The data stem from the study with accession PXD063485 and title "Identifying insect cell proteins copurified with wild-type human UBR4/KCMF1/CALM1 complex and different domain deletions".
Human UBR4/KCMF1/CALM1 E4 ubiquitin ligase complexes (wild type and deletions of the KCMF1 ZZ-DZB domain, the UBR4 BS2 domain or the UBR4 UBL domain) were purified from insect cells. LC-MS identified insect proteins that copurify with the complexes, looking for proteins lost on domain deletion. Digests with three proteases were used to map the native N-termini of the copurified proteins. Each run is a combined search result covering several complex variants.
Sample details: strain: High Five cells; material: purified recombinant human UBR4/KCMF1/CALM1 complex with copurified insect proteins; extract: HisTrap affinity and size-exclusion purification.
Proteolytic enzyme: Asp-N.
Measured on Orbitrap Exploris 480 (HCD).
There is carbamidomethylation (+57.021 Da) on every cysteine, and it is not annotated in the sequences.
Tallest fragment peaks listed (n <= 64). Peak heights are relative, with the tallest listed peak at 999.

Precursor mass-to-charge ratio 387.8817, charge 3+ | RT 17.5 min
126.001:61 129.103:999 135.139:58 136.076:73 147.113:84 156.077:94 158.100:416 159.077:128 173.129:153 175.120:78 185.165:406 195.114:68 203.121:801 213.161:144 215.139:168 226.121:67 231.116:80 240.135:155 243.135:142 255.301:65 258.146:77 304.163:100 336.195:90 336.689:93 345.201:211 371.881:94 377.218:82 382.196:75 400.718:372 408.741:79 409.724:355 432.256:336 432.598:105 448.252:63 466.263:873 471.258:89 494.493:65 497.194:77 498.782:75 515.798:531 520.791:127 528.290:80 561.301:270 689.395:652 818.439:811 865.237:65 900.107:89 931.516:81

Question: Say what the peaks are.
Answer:
internal VI-CO 185.165
a2+ 203.121
internal VI 213.161
internal IE-CO 215.139
b2+ 231.116
internal EK-H2O 240.135
internal IE 243.135
internal EK 258.146
y2+ 304.163
y5-H2O++ 336.195
y5-NH3++ 336.689
y5++ 345.201
y6-H2O++ 400.718
y6++ 409.724
y3+ 432.256
y7++ 466.263
b8-H2O++ 498.782
y8++ 515.798
y4+ 561.301
y5+ 689.395
y6+ 818.439
y7+ 931.516

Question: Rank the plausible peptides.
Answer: MVIEKEKRE - firm

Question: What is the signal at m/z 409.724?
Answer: m/z 409.724 is y6++: the last 6 residues (EKEKRE), charge 2+.

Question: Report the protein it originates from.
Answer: Uncharacterized abhydrolase domain-containing protein DDB_G0269086-like (LOC113499605, A0A7E5W617), residues 466 to 474.

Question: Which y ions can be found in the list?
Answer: y2, y3, y4, y5, y6, y7 and y8.